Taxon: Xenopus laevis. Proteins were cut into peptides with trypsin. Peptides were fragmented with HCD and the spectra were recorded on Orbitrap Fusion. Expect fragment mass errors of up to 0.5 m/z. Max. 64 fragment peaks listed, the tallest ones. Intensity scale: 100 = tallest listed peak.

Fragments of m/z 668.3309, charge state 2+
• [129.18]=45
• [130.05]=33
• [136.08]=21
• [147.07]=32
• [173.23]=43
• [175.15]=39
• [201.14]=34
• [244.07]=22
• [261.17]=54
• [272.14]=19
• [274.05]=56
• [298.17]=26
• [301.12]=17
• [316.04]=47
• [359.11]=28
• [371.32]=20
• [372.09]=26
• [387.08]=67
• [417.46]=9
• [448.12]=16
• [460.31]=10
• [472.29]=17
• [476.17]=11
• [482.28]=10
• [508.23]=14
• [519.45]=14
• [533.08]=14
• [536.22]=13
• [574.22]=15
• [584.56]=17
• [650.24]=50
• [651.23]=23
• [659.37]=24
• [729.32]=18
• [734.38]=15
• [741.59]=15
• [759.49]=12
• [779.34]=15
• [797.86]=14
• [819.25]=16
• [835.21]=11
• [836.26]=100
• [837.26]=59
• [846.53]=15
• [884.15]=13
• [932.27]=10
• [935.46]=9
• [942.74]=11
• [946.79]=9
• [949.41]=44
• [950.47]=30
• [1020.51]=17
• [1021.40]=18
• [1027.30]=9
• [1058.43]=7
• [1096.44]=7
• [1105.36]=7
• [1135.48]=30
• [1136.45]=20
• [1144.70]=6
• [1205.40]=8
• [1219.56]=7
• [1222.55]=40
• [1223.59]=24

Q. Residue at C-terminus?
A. It is lysine (K).

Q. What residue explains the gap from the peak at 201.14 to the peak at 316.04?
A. Spacing 114.90 -> aspartate (D), residue mass 115.03.

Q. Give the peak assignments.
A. 147.07 = y1; 201.14 = b2; 244.07 = y2-NH3; 261.17 = y2; 298.17 = b3-H2O; 316.04 = b3; 359.11 = a4; 372.09 = y3-NH3; 387.08 = b4; 472.29 = a5; 482.28 = b5-H2O; 536.22 = y4; 650.24 = y5; 651.23 = y5 13C; 659.37 = precursor-H2O^2; 779.34 = y6; 836.26 = y7; 837.26 = y7 13C; 949.41 = y8; 950.47 = y8 13C; 1020.51 = y9; 1058.43 = b10-NH3; 1135.48 = y10; 1136.45 = y10 13C; 1222.55 = y11; 1223.59 = y11 13C

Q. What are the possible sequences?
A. {"ISDALGENFQNK": 0.99}

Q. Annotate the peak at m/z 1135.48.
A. Ion y10 is the peak at m/z 1135.48: the last 10 residues (DALGENFQNK), charge 1+.

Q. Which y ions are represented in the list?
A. y1, y2, y4, y5, y6, y7, y8, y9, y10 and y11.